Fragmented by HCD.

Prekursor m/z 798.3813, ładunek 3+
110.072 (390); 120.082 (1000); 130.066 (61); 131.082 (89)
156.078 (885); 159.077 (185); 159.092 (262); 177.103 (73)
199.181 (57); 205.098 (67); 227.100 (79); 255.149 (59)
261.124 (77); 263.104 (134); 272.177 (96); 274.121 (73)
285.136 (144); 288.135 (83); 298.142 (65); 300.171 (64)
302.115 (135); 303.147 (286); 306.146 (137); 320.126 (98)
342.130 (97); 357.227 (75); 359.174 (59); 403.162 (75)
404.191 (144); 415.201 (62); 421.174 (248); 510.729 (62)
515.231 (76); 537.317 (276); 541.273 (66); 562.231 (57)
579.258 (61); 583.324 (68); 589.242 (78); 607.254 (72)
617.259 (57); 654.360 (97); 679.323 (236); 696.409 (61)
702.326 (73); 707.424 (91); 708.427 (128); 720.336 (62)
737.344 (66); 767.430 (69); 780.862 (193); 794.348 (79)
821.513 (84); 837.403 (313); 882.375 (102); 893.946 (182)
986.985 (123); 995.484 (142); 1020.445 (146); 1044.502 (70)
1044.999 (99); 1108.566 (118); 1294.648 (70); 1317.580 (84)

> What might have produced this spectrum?
TGFDWLLSRPEAPEDFQTFH
Confidence: very high

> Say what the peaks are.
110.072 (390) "Imm-H"; 120.082 (1000) "Imm-F"; 130.066 (61) "?"; 131.082 (89) "a2"
156.078 (885) "y1"; 159.077 (185) "b2"; 159.092 (262) "Imm-W"; 177.103 (73) "int(GF-CO)"
199.181 (57) "?"; 205.098 (67) "int(GF)"; 227.100 (79) "?"; 255.149 (59) "?"
261.124 (77) "?"; 263.104 (134) "int(FD)"; 272.177 (96) "int(WL-CO)"; 274.121 (73) "int(DW-CO)"
285.136 (144) "y2-H2O"; 288.135 (83) "b3-H2O"; 298.142 (65) "int(PEA)"; 300.171 (64) "int(WL)"
302.115 (135) "int(DW)"; 303.147 (286) "y2"; 306.146 (137) "b3"; 320.126 (98) "int(GFD)"
342.130 (97) "int(PED)"; 357.227 (75) "int(LSR)"; 359.174 (59) "?"; 403.162 (75) "b4-H2O"
404.191 (144) "y3"; 415.201 (62) "int(DWL)"; 421.174 (248) "b4"; 510.729 (62) "y8²⁺"
515.231 (76) "y4-NH3"; 537.317 (276) "?"; 541.273 (66) "?"; 562.231 (57) "?"
579.258 (61) "a5"; 583.324 (68) "?"; 589.242 (78) "b5-H2O"; 607.254 (72) "b5"
617.259 (57) "int(PEDFQ)"; 654.360 (97) "?"; 679.323 (236) "y5"; 696.409 (61) "?"
702.326 (73) "b6-H2O"; 707.424 (91) "?"; 708.427 (128) "?"; 720.336 (62) "b6"
737.344 (66) "y12²⁺"; 767.430 (69) "?"; 780.862 (193) "y13²⁺"; 794.348 (79) "y6"
821.513 (84) "?"; 837.403 (313) "y14²⁺"; 882.375 (102) "?"; 893.946 (182) "y15²⁺"
986.985 (123) "y16²⁺"; 995.484 (142) "b17²⁺"; 1020.445 (146) "y8"; 1044.502 (70) "y17²⁺"
1044.999 (99) "y17²⁺+i"; 1108.566 (118) "?"; 1294.648 (70) "?"; 1317.580 (84) "y11"

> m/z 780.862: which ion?
You are looking at y13²⁺ at m/z 780.862, which corresponds to the last 13 residues (SRPEAPEDFQTFH), charge 2+.

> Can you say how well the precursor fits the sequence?
Taking 798.3781 as the calculated m/z, the error equals +4.0 ppm.

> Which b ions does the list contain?
b2, b3, b4, b5, b6 and b17.